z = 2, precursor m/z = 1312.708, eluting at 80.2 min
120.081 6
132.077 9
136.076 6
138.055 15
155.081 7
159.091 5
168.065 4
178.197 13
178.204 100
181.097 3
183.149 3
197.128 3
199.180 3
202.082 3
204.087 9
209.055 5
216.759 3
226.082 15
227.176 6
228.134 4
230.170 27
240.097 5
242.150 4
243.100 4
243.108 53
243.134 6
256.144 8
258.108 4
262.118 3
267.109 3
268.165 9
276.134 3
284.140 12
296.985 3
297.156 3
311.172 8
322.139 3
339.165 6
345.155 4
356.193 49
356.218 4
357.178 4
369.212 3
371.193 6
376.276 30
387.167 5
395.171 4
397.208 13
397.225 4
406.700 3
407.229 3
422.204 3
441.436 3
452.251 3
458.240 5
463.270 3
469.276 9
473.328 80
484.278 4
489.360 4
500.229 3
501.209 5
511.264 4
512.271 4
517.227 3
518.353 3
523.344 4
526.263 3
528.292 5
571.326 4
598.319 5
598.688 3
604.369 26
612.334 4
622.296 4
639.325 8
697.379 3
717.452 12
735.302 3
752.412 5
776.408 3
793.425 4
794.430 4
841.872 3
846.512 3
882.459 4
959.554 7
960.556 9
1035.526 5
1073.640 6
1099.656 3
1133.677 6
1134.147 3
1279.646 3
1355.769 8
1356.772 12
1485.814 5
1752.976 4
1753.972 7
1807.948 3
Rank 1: NQLLEQFPGIEPWLNQIMPK(tmt)
How sure: very strong, 98%
PTMs: a TMT 6/10/11-plex tag on K20 | Molecular formula: C119[13C]4H191N28[15N]O32S | Explained intensity: 49% | Bond coverage: 10 of 19 | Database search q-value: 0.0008 | Protein: Malignant T-cell-amplified sequence 1 (Mcts1, Q9DB27) | Location: 27-46 | Taxon: Mus musculus | Neutral mass: 2623.401 Da | Order not shown by the fragments: N1-Q2, Q6-E11, P12-L14, N15-Q16
Interpreted peaks:
376.276 → y1
473.328 → y2
604.369 → y3
717.452 → y4
959.554 → y6
1355.769 → y9
243.108 → b2
356.193 → b3
469.276 → b4
598.319 → b5
226.082 → b2-NH3
339.165 → b3-NH3
452.251 → b4-NH3
268.165 → internal-PGI
356.218 → internal-LLE
371.193 → internal-LEQ
397.208 → internal-PGIE
397.225 → internal-PWL
484.278 → internal-QLLE
511.264 → internal-PWLN
526.263 → internal-IEPW
639.325 → internal-PWLNQ
752.412 → internal-PWLNQI
120.081 → imm(F)
159.091 → imm(W)
230.170 → intact tag
1356.772 → y9 M+1

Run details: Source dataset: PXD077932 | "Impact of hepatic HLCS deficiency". Species: Mus musculus. Sample details: run type: fraction series; material: liver; genotype: Hlcs floxed; time: 24 h fasted; tmt mix: eGFP-injected control and iCre-injected Hlcs liver knockout; fraction: 11. The protease here was trypsin. Precursors were fragmented using HCD; instrument: Orbitrap Fusion Lumos.